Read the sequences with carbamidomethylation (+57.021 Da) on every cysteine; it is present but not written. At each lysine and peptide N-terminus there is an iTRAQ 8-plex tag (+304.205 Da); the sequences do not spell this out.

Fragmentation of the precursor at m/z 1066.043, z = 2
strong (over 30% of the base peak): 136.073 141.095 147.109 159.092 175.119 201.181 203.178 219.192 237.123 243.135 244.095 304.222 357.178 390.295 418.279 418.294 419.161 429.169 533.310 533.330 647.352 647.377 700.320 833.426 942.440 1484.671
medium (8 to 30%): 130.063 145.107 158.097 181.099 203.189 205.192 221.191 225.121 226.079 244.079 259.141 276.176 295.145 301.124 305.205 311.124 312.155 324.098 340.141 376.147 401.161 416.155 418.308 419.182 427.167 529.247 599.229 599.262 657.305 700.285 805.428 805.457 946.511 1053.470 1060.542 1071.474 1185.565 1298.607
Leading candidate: LDNWLNELETYCTR (0.99)
Mods: only the fixed ones; Chemical formula: C86[13C]7H143N24[15N]O30S; Calculated mass: 2130.0359 Da; Intensity explained: 34%; Bonds covered: 10 of 13; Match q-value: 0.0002; Protein: Ras-related protein Rab-18 (Rab18, Q5EB77); Protein positions: 99-112; Taxon: Rattus norvegicus; Order not shown by the fragments: L8-E9, Y11-T13
Fragment matches: 136.07 -> imm. Y; 159.09 -> imm. W; 175.12 -> y1; 259.14 -> y2-17; 357.18 -> int(LNE); 390.30 -> a1; 416.16 -> int(DNW); 418.29 -> b1; 533.33 -> b2; 599.26 -> y4; 647.38 -> b3; 700.32 -> y5; 942.44 -> y7; 946.51 -> b5; 1053.47 -> y8-18; 1071.47 -> y8; 1298.61 -> y10; 1484.67 -> y11

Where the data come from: Taxonomy: Rattus norvegicus. Conditions of this sample: strain: Sprague-Dawley; material: whole brain tissue; time: 24 h after surgery; mixed groups: cecal ligation and puncture sepsis and sham surgery. Digestion: trypsin. Instrument: TripleTOF 5600.